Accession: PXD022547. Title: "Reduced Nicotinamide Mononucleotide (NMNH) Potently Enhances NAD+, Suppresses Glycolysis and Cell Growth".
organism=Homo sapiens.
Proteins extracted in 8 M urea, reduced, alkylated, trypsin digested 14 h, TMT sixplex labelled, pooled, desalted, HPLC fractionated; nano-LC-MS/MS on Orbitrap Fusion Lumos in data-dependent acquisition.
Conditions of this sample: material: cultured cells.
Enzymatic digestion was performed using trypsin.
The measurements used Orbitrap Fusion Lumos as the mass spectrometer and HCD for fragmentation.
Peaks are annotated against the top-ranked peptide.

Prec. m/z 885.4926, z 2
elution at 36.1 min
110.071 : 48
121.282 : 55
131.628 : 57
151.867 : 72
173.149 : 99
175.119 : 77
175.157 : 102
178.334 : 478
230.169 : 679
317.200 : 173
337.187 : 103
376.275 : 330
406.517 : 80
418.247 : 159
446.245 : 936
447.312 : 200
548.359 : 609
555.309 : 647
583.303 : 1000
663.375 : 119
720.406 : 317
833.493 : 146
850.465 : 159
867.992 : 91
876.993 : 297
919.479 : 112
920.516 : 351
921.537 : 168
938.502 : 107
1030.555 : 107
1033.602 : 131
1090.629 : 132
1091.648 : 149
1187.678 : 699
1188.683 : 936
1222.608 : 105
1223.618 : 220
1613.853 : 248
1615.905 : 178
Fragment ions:
imm H: 110.071
tag ion: 230.169
b1: 317.200
y1: 376.275
a2: 418.247
b2: 446.245
y2: 447.312
y3: 548.359
a3: 555.309
b3: 583.303
y4: 663.375
y5: 720.406
y6: 833.493
b6: 850.465
b7-18: 919.479
y7: 920.516
y8: 1033.602
y9: 1090.629
y10: 1187.678
y10 M+1: 1188.683
b10: 1222.608
Call: [TMT6plex]-SEHPGLSIGDTAK[TMT6plex] - 0.99
Elemental formula: C71[13C]8H130N18[15N]2O25 | Intensity explained: 75% | Residues the ladder does not order: none